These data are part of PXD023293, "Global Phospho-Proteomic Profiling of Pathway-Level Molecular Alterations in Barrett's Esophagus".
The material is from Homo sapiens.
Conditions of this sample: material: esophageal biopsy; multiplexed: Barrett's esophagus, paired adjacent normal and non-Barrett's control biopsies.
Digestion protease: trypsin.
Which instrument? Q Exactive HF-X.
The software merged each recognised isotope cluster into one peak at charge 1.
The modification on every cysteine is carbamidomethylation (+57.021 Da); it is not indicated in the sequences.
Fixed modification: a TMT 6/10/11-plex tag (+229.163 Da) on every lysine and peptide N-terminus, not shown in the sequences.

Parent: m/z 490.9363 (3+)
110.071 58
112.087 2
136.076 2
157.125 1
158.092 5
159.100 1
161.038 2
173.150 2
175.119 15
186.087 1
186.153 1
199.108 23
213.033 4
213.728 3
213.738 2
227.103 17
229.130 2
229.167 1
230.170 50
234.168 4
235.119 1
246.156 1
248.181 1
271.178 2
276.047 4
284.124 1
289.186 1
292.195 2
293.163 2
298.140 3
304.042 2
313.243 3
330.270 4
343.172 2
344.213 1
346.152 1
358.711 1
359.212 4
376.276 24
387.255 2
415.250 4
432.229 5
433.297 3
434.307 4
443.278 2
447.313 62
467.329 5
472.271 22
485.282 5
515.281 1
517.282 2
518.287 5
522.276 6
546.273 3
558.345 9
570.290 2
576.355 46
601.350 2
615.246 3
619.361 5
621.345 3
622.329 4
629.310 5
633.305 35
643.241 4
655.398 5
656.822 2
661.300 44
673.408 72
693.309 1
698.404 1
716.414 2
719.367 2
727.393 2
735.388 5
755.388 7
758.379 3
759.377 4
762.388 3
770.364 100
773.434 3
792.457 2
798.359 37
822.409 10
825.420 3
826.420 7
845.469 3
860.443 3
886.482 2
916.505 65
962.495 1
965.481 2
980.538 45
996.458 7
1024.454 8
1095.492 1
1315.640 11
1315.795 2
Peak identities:
376.276  y1
433.297  y2
619.361  y4
716.414  y5
358.711  y5++
773.434  y6
886.482  y7
344.213  b2
415.250  b3
472.271  b4
755.388  b7
601.350  y4-H2O
698.404  y5-H2O
387.255  a3
727.393  a7
230.170  intact tag
Top candidate: GGAGP(ox)P(ox)GPEGGK (weak, 40%)